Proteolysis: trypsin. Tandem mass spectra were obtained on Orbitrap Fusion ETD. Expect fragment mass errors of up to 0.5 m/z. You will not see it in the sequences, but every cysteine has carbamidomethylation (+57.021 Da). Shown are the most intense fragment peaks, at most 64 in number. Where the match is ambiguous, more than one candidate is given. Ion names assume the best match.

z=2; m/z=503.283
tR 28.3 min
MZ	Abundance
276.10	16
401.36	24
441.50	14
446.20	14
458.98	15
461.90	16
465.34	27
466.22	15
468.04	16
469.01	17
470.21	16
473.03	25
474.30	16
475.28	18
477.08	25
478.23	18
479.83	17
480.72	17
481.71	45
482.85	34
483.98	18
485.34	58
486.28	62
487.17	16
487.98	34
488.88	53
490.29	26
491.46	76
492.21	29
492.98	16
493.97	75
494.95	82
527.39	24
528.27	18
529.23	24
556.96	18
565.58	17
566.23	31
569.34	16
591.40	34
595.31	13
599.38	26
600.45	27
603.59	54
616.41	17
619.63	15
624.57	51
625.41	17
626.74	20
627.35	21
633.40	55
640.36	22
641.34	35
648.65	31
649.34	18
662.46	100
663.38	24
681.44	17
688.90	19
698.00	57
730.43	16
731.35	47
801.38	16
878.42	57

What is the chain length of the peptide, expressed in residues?
Its length is 9 residues.

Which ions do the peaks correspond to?
486.28 = y4 | 599.38 = y5 +L | 730.43 = y6 +M | 801.38 = y7 +A | 401.36 = y7(2+) | 276.10 = b3 +GFA | 731.35 = b7 | 493.97 = precursor-18(2+) | 487.17 = y4 M+1

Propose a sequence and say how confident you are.
  GFAMLPNKK [98%]

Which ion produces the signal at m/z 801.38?
The ion y7 accounts for m/z 801.38: the last 7 residues (AMLPNKK), charge 1+.